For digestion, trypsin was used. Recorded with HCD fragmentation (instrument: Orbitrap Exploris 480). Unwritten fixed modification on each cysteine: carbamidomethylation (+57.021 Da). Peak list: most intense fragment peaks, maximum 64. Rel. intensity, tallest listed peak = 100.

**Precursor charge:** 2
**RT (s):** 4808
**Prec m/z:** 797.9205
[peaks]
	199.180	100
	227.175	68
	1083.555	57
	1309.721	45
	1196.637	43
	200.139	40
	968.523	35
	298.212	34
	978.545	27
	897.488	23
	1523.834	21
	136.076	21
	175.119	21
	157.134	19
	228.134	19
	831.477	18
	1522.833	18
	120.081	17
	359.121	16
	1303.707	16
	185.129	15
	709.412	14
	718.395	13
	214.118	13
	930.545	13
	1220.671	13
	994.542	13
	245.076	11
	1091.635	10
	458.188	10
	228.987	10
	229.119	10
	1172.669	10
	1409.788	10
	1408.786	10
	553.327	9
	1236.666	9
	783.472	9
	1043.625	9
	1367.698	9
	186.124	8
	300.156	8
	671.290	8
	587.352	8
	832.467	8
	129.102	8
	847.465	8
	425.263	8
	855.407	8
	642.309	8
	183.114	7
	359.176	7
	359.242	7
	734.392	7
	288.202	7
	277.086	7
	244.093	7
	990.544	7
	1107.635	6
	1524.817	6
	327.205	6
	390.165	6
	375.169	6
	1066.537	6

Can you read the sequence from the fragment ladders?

The neutral mass is 1593.826 Da for the 2+ precursor at m/z 797.9205.

Stepping through the y ions from the C-terminus, beginning from water plus a proton (19.018):
y1 175.119: +156.101 = R
y2 288.202: +113.083 = L/I
y3 359.242: +71.040 = A
y5 587.352: +228.110 = tentatively D + L/I, or E + V, or M + P, order unknown
y6 718.395: +131.043 = M
y7 831.477: +113.082 = L/I
y8 978.545: +147.068 = F
y9 1091.635: +113.090 = L/I
y10 1220.671: +129.036 = E
y11 1367.698: +147.027 = M(+15.99)
Gap from the last y ion to MH+: 227.14 = tentatively A + R, or L/I + N, or Q + V, order unknown

Take a proton (1.007) as the start and read the b series from the N-terminus:
b2 228.134: +227.127 = tentatively A + R, or L/I + N, or Q + V, order unknown
b3 375.169: +147.035 = M(+15.99)

Result: <227.127>M(+15.99)ELFLM<228.110>ALR, incomplete where a mass is shown. L is written for L/I.

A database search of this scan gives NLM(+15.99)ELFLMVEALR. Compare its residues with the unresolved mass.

227.127: NL, 227.127 by calculation
228.110: VE, 228.111 by calculation
The whole peptide comes to 1593.826 Da, against 1593.826 measured.

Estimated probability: 98%
Fragment ions: 200.139 -> a2, 978.545 -> y8, 175.119 -> y1, 228.134 -> b2, 831.477 -> y7, 120.081 -> imm F, 1303.707 -> y11-CH4SO, 718.395 -> y6, 1220.671 -> y10, 1091.635 -> y9, 1367.698 -> y11, 300.156 -> VEA internal, 587.352 -> y5, 359.242 -> y3, 288.202 -> y2, 375.169 -> b3
Probable second peptide in the scan: IIAIDENVNVLIDATSGVQHLR, 3+, precursor 797.44. Ions: 227.175 -> b2, 298.212 -> b3, 425.263 -> y3, 709.412 -> y6, 897.488 -> y8, 968.523 -> y9, 1083.555 -> y10, 1196.637 -> y11, 1309.721 -> y12, 1408.786 -> y13, 1522.833 -> y14